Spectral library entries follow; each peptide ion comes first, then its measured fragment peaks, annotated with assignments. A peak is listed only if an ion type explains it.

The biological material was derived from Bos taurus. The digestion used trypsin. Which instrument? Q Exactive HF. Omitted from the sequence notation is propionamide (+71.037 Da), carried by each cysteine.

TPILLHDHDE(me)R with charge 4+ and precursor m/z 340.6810
110.071  78 [imm(H)]
175.119  19 [y1]
183.149  64 [int. PI-CO]
199.180  45 [int. IL-CO]
211.143  25 [int. PI]
223.155  18 [int. LH-CO]
227.176  27 [int. IL]
251.150  28 [int. LH]
253.092  22 [int. HD]
285.634  10 [y4²⁺]
315.418  40 [y10⁴⁺]
315.669  19 [y10⁴⁺ 13C]
318.177  100 [y2]
324.229  12 [int. PIL]
364.236  9 [int. LLH]
411.679  49 [y6²⁺]
420.221  9 [y10³⁺]
433.203  12 [y3]
468.218  36 [y7²⁺]
505.179  15 [int. HDHD]
524.760  45 [y8²⁺]
570.264  30 [y4]
581.303  13 [y9²⁺]
685.288  25 [y5]
822.340  18 [y6]
Certainty: 0.90

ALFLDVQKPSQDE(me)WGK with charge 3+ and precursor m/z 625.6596
129.102  27 [y1-H2O]
130.086  7 [y1-NH3]
147.113  15 [y1]
157.134  86 [a2]
185.128  41 [b2]
187.109  13 [y2-NH3]
201.124  11 [int. LD-CO]
204.134  15 [y2]
215.103  7 [int. DV]
228.135  13 [int. VQ]
229.118  9 [int. LD]
233.165  41 [int. LF-CO]
257.162  7 [int. QK]
261.159  15 [int. LF]
332.196  27 [b3]
343.160  10 [int. DVQ]
376.186  17 [int. FLD]
390.214  9 [y3]
533.268  13 [y4]
544.768  7 [y9²⁺]
599.793  7 [y10-H2O²⁺]
600.291  12 [y10-NH3²⁺]
658.329  12 [y11²⁺]
715.847  34 [y12²⁺]
772.381  33 [y13²⁺]
845.921  43 [y14²⁺]
863.386  10 [y7]
960.443  100 [y8]
1088.537  8 [y9]
1089.535  8 [y9 13C]
Certainty: 0.90

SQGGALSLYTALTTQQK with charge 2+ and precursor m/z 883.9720
188.102  23 [a2]
216.098  34 [b2]
605.324  40 [y5]
718.404  35 [y6]
890.495  55 [y8]
1053.553  100 [y9]
1166.619  36 [y10]
1253.677  81 [y11]
1366.772  65 [y12]
Certainty: 0.99

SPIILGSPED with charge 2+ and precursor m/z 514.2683
84.045  8 [imm(E-H2O)]
86.097  100 [imm(L/I)]
88.040  7 [imm(D)]
102.055  9 [imm(E)]
134.045  25 [y1]
157.097  8 [a2]
185.092  9 [b2]
298.176  10 [b3]
342.125  5 [y3-H2O]
360.140  21 [y3]
411.263  8 [b4]
650.389  7 [b7-H2O]
Certainty: 0.99